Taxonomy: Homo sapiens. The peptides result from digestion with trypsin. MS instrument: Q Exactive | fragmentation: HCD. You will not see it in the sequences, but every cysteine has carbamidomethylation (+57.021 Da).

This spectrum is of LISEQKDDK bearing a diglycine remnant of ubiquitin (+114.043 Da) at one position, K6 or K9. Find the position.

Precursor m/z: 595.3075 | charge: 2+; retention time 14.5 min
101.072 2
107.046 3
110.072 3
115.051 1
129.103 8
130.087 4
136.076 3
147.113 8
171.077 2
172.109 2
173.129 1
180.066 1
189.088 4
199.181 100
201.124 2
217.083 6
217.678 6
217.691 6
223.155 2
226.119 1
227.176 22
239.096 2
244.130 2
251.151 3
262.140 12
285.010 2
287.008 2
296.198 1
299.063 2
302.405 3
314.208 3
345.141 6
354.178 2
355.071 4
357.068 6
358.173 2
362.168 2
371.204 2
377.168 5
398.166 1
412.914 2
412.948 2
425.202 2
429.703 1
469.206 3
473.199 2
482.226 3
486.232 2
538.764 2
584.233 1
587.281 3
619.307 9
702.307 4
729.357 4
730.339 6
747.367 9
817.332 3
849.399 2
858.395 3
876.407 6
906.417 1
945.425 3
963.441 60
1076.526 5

Looking at y_1 at 147.113, y_2 at 262.140 and y_3 at 377.168, the match is with K6, not with K9. The modification sits at K6, so the peptide is LISEQK(+114.04)DDK.

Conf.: 99%
Annotation: a_2 at 199.18, y_7 at 963.44, b_2 at 227.18, y_2 at 262.14, y_5 at 747.37, y_4 at 619.31, y_1-H2O at 129.10, y_1 at 147.11, y_5-NH3 at 730.34, y_6 at 876.41, internal SE at 217.08, internal SEQ at 345.14, y_8 at 1076.53, y_3 at 377.17, internal SE-CO at 189.09, y_1-NH3 at 130.09, y_5-H2O at 729.36, internal SEQK(+114.04) at 587.28, y_7-H2O at 945.43, y_7++ at 482.23, b_3 at 314.21, y_6-H2O at 858.40, immonium Q at 101.07, internal IS at 201.12, internal K(+114.04)DD at 473.20, internal QK(+114.04) at 371.20, internal K(+114.04)D at 358.17, y_2-H2O at 244.13, internal QK(+114.04)D at 486.23, y_8++ at 538.76, internal IS-CO at 173.13, b_3-H2O at 296.20, y_6-H2O++ at 429.70